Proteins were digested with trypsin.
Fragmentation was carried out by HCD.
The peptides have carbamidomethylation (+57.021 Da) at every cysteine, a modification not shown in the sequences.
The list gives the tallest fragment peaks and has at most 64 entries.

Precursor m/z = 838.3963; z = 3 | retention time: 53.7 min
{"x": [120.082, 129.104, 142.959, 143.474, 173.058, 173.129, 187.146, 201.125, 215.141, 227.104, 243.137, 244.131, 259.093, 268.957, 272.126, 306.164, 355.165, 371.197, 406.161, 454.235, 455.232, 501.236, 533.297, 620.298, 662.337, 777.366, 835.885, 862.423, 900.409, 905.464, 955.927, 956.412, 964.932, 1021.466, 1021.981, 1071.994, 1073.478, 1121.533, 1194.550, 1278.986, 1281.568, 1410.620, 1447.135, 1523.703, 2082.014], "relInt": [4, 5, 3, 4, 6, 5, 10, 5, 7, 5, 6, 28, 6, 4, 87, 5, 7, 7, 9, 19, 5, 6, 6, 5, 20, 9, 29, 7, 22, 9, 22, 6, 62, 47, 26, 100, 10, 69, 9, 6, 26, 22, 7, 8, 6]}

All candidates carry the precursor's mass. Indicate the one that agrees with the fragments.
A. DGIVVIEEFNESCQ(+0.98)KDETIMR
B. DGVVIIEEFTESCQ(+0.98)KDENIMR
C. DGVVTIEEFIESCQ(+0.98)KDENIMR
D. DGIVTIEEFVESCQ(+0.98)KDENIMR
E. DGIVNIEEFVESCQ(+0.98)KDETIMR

Candidate C: DGVVTIEEFIESCQ(+0.98)KDENIMR.

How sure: confident
Fragment assignments: Imm-F = 120.082 | b(2) = 173.058 | int(VT-CO) = 173.129 | int(TI-CO) = 187.146 | int(VT) = 201.125 | int(TI) = 215.141 | int(IE) = 243.137 | a(3) = 244.131 | int(EE) = 259.093 | b(3) = 272.126 | y(2) = 306.164 | b(4) = 371.197 | b(5)-H2O = 454.235 | y(4) = 533.297 | y(5) = 662.337 | y(6) = 777.366 | y(13)²⁺ = 835.885 | y(14)²⁺ = 900.409 | y(7) = 905.464 | y(15)-H2O²⁺ = 955.927 | y(15)-NH3²⁺ = 956.412 | y(15)²⁺ = 964.932 | y(16)²⁺ = 1021.466 | y(17)²⁺ = 1071.994 | y(18)²⁺ = 1121.533 | y(9) = 1194.550 | y(10) = 1281.568 | y(11) = 1410.620 | y(12) = 1523.703